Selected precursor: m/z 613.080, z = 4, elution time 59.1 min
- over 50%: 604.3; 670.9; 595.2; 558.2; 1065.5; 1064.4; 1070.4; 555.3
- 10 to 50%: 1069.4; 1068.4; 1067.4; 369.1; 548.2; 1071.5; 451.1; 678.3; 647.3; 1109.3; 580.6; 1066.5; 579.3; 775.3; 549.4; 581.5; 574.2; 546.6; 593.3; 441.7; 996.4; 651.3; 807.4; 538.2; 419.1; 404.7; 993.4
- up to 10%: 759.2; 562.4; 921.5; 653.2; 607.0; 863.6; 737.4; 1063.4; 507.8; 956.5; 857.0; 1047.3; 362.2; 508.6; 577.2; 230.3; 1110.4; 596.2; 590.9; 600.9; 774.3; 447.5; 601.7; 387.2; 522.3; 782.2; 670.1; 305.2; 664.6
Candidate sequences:
1) (tmtpro)-K(tmtpro)PPPSPQPTEEDPEHR	very high
Mods: a TMTpro tag on the N-terminus and a TMTpro tag on K1; Molecular formula: C95[13C]14H171N25[15N]4O34; Theoretical neutral mass: 2448.2894 Da; Share of listed intensity explained: 29%; Protein: Protein OS-9 (OS9, Q13438); Location: 525-540
Labelled peaks: 369.1 b1++; 538.2 y4; 555.3 y9++; 558.2 b5++; 607.0 b6++; 653.2 y5; 670.9 b7++; 737.4 b1; 759.2 b15+++; 782.2 y6; 857.0 y15++; 956.5 b12++; 1069.4 b14++; 1109.3 y9; 1110.4 y9 isotope

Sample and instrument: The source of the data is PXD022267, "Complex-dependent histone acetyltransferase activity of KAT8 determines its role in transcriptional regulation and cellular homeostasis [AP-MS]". The sample material stems from Homo sapiens. Experimental condition: strain: THP-1; material: cells, anti-FLAG immunoprecipitate; treatment: anti-FLAG pull-down; mixed bait: parental, FLAG-KANSL2, FLAG-KANSL3, FLAG-KAT8. Proteolysis was carried out with trypsin. Fragment spectra were generated by CID and measured on Orbitrap Fusion Lumos. Expect fragment mass errors of up to 0.5 m/z.